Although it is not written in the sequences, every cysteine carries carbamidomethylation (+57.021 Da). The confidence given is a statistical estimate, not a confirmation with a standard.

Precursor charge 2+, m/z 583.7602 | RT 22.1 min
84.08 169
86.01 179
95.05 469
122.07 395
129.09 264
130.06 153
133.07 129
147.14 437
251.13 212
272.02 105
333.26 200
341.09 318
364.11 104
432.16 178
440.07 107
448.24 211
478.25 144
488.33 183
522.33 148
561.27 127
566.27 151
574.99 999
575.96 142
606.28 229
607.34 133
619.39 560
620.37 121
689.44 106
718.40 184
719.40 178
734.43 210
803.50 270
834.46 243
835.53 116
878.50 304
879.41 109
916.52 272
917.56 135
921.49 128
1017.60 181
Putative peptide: QCCVMNNLK
Confidence in the match: 0.99
Mods: only the fixed ones
Calculated mass: 1165.5042 Da
Error: +1.4 ppm
Share of listed intensity explained: 40%
Backbone bonds with an ion: 5 of 8
Taxon: Homo sapiens
Observed mass: 1165.506 Da
Fragment annotation:
84.08 169 none
86.01 179 imm L/I
95.05 469 none
122.07 395 none
129.09 264 y1-H2O
130.06 153 none
133.07 129 none
147.14 437 y1
251.13 212 none
272.02 105 b2-NH3
333.26 200 none
341.09 318 none
364.11 104 none
432.16 178 b3-NH3
440.07 107 none
448.24 211 none
478.25 144 none
488.33 183 y4
522.33 148 none
561.27 127 none
566.27 151 none
574.99 999 precursor-H2O^2
575.96 142 none
606.28 229 none
607.34 133 none
619.39 560 y5
620.37 121 y5 isotope
689.44 106 none
718.40 184 y6
719.40 178 none
734.43 210 none
803.50 270 none
834.46 243 none
835.53 116 none
878.50 304 y7
879.41 109 y7 isotope
916.52 272 none
917.56 135 none
921.49 128 none
1017.60 181 none

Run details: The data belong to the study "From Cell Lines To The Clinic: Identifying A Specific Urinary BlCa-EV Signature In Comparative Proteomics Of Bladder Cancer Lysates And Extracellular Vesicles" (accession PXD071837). Sampled organism(s): Homo sapiens. enzyme=trypsin. Spectra from Orbitrap Eclipse, fragmentation method HCD. Fragment tolerance: 0.5 m/z.